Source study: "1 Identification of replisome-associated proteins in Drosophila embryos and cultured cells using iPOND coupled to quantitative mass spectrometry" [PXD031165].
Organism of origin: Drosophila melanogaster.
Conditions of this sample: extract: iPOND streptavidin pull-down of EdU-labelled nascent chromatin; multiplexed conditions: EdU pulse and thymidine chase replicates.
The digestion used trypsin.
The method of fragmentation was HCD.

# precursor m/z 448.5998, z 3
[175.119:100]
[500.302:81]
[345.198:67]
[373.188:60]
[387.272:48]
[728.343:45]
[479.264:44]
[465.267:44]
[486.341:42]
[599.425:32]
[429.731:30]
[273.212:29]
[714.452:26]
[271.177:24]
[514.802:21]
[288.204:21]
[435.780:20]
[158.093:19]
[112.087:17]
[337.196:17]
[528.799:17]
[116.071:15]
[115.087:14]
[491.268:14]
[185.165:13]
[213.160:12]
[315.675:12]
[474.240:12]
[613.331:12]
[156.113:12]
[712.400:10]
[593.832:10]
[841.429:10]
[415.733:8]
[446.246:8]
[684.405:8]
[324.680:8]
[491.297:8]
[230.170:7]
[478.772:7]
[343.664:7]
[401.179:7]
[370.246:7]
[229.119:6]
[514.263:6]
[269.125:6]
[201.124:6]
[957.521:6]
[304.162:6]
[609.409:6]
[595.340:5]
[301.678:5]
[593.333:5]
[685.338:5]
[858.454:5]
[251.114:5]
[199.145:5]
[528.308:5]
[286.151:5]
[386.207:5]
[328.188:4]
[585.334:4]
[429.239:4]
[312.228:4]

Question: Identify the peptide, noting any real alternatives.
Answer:
* [+229.1629]-DERDLVVLR (very strong, 99%)

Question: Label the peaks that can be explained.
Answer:
imm R-NH3	112.087
y1-NH3	158.093
y1	175.119
internal LV-CO	185.165
internal VV	199.145
internal DL-CO	201.124
internal LV	213.160
internal DL	229.119
whole tag	230.170
y2-NH3	271.177
internal ER	286.151
y2	288.204
internal LVV	312.228
b3²⁺	315.675
internal DLV	328.188
b1	345.198
y3-NH3	370.246
b4²⁺	373.188
y3	387.272
internal ERD	401.179
b5²⁺	429.731
y7²⁺	435.780
a2	446.246
b2	474.240
b6²⁺	479.264
y4	486.341
y8-H2O²⁺	491.297
y8²⁺	500.302
internal ERDL	514.263
b7²⁺	528.799
y5	599.425
y6	714.452
b4-NH3	728.343
b5-NH3	841.429
b5	858.454
b6	957.521